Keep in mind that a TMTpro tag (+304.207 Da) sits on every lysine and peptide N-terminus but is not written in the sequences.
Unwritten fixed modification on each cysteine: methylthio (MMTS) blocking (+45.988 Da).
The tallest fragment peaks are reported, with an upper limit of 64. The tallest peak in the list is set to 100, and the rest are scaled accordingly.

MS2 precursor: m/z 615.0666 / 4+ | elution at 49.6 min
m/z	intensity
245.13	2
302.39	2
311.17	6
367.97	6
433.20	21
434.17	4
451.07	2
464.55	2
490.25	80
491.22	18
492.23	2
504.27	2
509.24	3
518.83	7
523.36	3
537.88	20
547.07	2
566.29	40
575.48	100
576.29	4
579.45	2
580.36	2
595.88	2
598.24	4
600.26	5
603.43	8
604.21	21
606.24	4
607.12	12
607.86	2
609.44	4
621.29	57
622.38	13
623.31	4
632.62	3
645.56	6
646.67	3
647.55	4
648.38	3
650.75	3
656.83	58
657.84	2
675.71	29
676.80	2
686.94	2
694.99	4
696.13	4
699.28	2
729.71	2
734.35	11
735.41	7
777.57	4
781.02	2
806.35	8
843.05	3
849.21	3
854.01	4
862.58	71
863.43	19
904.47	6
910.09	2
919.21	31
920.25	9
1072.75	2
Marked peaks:
- 433.20: y4+
- 490.25: y5+ +G
- 621.29: y6+ +M
- 311.17: y6++
- 734.35: y7+ +I
- 904.47: y9+ +GL
- 777.57: b10++
- 806.35: b11++ +G
- 537.88: b11+++
- 862.58: b12++ +L
- 575.48: b12+++
- 919.21: b13++ +I
- 656.83: b14+++ +M
- 604.21: y6-NH3+
- 607.12: b13-H2O+++
- 675.71: b15+++ or y18+++
- 491.22: y5+ iso1
- 622.38: y6+ iso1
- 735.41: y7+ iso1
Best match: ELMTHHVHTYGLIMGGSNR 0.99
Modifications: only the fixed ones
Elemental formula: C100[13C]7H170N30[15N]2O30S2
Calculated mass: 2456.2378 Da
Mass error: -0.2 ppm
Bond coverage: 6 of 18
From protein: ATP-dependent RNA helicase DDX18 (DDX18, Q9NVP1)
Species: Homo sapiens
Precursor neutral mass: 2456.237 Da

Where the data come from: Species sampled: Homo sapiens. Sample conditions: strain: neuroblastoma cell line expressing inducible ALK-BirA*; material: cells; extract: streptavidin pull-down of biotinylated proteins. Digestion of the proteins employed trypsin. Instrument: Orbitrap Fusion Lumos; fragmentation: CID. Low-resolution MS/MS; allow 0.5 m/z on fragment masses.